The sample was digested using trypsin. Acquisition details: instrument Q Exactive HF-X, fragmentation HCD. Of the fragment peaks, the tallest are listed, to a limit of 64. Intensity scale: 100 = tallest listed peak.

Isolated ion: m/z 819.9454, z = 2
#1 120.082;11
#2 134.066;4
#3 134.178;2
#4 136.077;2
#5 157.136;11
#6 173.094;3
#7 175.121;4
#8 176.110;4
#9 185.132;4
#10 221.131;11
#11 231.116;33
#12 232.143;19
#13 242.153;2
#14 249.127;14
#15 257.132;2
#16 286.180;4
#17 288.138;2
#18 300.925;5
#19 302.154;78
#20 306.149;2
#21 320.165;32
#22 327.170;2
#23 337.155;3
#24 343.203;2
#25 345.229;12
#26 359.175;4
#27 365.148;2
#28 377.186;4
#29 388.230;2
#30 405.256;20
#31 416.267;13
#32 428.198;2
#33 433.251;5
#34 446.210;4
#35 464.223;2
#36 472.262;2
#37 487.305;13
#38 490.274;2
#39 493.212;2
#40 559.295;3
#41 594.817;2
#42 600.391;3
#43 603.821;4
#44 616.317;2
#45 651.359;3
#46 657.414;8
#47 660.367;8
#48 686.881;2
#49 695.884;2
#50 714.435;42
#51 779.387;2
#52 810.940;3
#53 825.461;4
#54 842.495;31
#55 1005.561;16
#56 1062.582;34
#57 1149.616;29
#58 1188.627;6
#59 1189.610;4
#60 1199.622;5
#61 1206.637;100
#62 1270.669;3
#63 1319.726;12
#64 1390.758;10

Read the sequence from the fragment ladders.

The precursor is at m/z 819.9454, its charge is 2+, and its neutral mass is 1637.876 Da.

Reading the y ions from the C-terminus, with water plus a proton (19.018) as the start:
y1 175.121: +156.103 = R
y2 232.143: +57.022 = G
y3 345.229: +113.086 = L/I
y4 416.267: +71.038 = A
y5 487.305: +71.038 = A
y6 600.391: +113.086 = L/I
y7 657.414: +57.023 = G
y8 714.435: +57.021 = G
y9 842.495: +128.060 = Q
y10 1005.561: +163.066 = Y
y11 1062.582: +57.021 = G
y12 1149.616: +87.034 = S
y13 1206.637: +57.021 = G
y14 1319.726: +113.089 = L/I
y15 1390.758: +71.032 = A
The last y ion falls 248.13 short of MH+, which corresponds to a gap, perhaps F + T

b ions: N-terminus first, starting mass one proton (1.007):
b2 249.127: +248.120 = a gap, perhaps F + T
b3 320.165: +71.038 = A
b4 433.251: +113.086 = L/I
b5 490.274: +57.023 = G

Combined: (248.120 Da)ALGSGYQGGLAALGR. These steps give only the mass of each gap. L stands for leucine or isoleucine, which have the same mass.

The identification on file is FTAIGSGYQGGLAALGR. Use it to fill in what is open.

- FT: calculated 248.116, observed 248.120
Its calculated mass is 1637.853 Da, and the precursor gives 1637.876.

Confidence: 0.99
Peak identities: 1206.637 y13 | 302.154 b3-H2O | 714.435 y8 | 1062.582 y11 | 231.116 b2-H2O | 320.165 b3 | 842.495 y9 | 1149.616 y12 | 405.256 a4 | 232.143 y2 | 1005.561 y10 | 249.127 b2 | 487.305 y5 | 416.267 y4 | 345.229 y3 | 1319.726 y14 | 221.131 a2 | 157.136 int. AI-CO | 120.082 F immonium | 1390.758 y15 | 660.367 y14++ | 657.414 y7 | 1188.627 y13-H2O | 433.251 b4 | 185.132 int. AI | 1189.610 y13-NH3 | 175.121 y1 | 825.461 y9-NH3 | 603.821 y13++ | 286.180 int. TAI | 600.391 y6 | 173.094 int. TA | 810.940 parent-H2O++ | 651.359 y14-H2O++ | 559.295 b6-H2O | 695.884 y15++ | 472.262 b5-H2O | 136.077 Y immonium | 242.153 int. AIG | 594.817 y13-H2O++ | 616.317 b7-H2O | 343.203 int. TAIG | 365.148 int. GSGY | 490.274 b5 | 686.881 y15-H2O++ | 779.387 b8-H2O